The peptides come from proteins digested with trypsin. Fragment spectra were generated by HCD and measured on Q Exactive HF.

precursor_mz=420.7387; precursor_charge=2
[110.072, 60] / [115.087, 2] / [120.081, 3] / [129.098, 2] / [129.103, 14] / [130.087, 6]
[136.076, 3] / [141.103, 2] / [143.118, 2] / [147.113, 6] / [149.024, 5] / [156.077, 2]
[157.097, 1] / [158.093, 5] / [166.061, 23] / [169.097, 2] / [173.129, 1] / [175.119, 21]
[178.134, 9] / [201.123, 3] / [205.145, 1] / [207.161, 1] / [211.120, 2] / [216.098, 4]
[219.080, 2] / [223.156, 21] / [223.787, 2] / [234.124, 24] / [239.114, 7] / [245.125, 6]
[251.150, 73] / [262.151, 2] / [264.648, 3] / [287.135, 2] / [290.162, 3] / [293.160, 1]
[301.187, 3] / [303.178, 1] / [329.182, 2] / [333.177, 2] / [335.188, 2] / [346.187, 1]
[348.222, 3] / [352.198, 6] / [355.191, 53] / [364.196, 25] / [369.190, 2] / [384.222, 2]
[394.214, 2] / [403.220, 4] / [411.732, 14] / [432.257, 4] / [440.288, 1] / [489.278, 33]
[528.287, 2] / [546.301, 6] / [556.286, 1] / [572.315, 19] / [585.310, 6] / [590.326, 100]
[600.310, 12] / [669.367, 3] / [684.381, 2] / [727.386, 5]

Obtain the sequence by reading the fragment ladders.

The neutral mass of the precursor (m/z 420.7387, 2+) is 839.463 Da.

For the y series, read from the C-terminus and start from water plus a proton (19.018):
y1 175.119: +156.101 = R
y2 262.151: +87.032 = S
y4 432.257: +170.106 = perhaps A + V, or G + L/I (order unknown)
y5 489.278: +57.021 = G
y6 590.326: +101.048 = T
y7 727.386: +137.060 = H
Whole peptide (MH+) minus the last y ion: 113.08 = L/I

b series read N-terminus first; origin at a proton (1.007):
b2 251.150: +250.143 = perhaps H + L/I (order unknown)
b3 352.198: +101.048 = T

Partial sequence: LHTG[170.106]SR. L = Leu or Ile.

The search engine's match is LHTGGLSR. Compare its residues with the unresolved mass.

170.106 Da is GL, whose residues add up to 170.106.
The whole peptide comes to 839.461 Da, against 839.463 measured.

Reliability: 99%
Fragment assignments:
110.072  immonium H
158.093  y1-NH3
173.129  int. LS-CO
175.119  y1
201.123  int. LS
211.120  int. HT-CO
216.098  int. TGG
223.156  a2
239.114  int. HT
245.125  y2-NH3
251.150  b2
262.151  y2
329.182  int. TGGL
352.198  b3
355.191  y7-H2O^2
364.196  y7^2
411.732  prec-H2O^2
432.257  y4
489.278  y5
572.315  y6-H2O
590.326  y6
727.386  y7